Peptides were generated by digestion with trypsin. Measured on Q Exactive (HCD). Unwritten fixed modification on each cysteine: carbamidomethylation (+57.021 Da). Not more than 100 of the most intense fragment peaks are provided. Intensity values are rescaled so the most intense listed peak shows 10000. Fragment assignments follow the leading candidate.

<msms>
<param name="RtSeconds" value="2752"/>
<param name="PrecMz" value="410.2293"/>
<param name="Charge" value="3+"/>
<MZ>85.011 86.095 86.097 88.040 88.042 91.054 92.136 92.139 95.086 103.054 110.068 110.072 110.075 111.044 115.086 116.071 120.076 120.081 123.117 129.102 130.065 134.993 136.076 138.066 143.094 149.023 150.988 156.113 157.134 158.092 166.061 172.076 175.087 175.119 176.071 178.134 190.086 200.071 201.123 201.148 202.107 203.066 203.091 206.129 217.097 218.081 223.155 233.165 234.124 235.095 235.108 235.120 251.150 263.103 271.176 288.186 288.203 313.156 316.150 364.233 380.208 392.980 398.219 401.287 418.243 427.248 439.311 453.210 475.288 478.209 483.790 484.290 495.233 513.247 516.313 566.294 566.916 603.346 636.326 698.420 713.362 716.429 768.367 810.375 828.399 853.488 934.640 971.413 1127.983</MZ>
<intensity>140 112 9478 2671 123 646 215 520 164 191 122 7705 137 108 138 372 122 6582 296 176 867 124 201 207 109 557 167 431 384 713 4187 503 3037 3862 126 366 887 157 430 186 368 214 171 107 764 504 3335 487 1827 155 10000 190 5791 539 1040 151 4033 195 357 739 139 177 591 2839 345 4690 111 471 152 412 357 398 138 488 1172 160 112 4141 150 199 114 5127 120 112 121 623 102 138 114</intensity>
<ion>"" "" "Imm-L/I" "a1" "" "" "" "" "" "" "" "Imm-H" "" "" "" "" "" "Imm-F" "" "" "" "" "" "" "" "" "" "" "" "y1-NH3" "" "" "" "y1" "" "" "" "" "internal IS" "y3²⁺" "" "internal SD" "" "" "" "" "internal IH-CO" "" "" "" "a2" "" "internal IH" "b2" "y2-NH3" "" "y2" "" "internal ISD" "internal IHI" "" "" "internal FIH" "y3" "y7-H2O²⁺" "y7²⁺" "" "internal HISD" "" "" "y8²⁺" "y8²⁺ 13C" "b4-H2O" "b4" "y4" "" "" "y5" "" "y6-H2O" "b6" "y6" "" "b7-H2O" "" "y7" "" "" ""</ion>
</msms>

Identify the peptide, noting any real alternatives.
DFIHISDILR, 99%

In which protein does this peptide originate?
NAD-dependent epimerase/dehydratase family protein (DW927_08015, A0A413SJB5), residues 205 to 214 (shared; other genes: 4).

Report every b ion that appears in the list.
b2, b4 and b6.

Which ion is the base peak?
What appears at m/z 235.108 is a2, namely the first 2 residues (DF), charge 1+, minus CO.

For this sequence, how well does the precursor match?
The m/z calculates to 410.2277, so the error is +4.0 ppm.